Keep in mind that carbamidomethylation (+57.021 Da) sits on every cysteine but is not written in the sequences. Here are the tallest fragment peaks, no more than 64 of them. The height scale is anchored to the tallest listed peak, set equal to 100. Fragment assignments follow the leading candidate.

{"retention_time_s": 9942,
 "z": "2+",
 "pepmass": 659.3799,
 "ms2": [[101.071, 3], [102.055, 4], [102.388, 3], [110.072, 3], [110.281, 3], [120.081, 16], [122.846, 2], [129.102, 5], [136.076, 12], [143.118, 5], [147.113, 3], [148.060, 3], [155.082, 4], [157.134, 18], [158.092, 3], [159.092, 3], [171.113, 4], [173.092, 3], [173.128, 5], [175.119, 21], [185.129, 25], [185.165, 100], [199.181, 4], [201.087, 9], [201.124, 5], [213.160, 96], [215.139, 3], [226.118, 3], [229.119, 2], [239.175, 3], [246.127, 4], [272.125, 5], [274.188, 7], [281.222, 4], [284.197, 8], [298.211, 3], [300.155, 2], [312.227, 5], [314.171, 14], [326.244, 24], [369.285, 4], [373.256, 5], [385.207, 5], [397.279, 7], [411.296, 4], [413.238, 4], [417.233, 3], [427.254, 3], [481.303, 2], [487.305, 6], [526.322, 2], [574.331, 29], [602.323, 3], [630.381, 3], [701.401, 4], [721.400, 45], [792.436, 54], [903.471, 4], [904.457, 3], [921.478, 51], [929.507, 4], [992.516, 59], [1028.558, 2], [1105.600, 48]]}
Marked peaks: 175.119 [y1+], 274.188 [y2+], 373.256 [y3+], 574.331 [y5+], 721.400 [y6+], 792.436 [y7+], 921.478 [y8+], 992.516 [y9+], 1105.600 [y10+], 213.160 [b2+], 326.244 [b3+], 397.279 [b4+], 526.322 [b5+], 158.092 [y1-NH3+], 903.471 [y8-H2O+], 904.457 [y8-NH3+], 185.165 [a2+], 369.285 [a4+], 157.134 [int LA-CO], 173.092 [int AE-CO], 185.129 [int LA], 201.087 [int AE], 272.125 [int AEA], 284.197 [int VLA], 314.171 [int LAE], 385.207 [int LAEA], 413.238 [int VLAE], 102.055 [immonium E], 120.081 [immonium F]
Possible sequences:
1. LVLAEAFSNVVR, 0.99
Modified residues: none
Formula: C60H100N16O17
Monoisotopic mass: 1316.7452 Da
Precursor error: +0.0 ppm
Matched intensity: 84%
Backbone bonds with an ion: 9 of 11
Observed mass: 1316.745 Da

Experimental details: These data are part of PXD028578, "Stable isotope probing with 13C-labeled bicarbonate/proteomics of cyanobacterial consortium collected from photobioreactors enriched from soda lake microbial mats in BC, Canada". The analysed material came from Phormidium sp. OSCR. Experimental condition: material: cell pellet; treatment: 13C-bicarbonate (2% 13C); setting: stirred photobioreactor, 16:8 h light:dark. For digestion, trypsin was used. Spectra were recorded on Q Exactive using HCD fragmentation.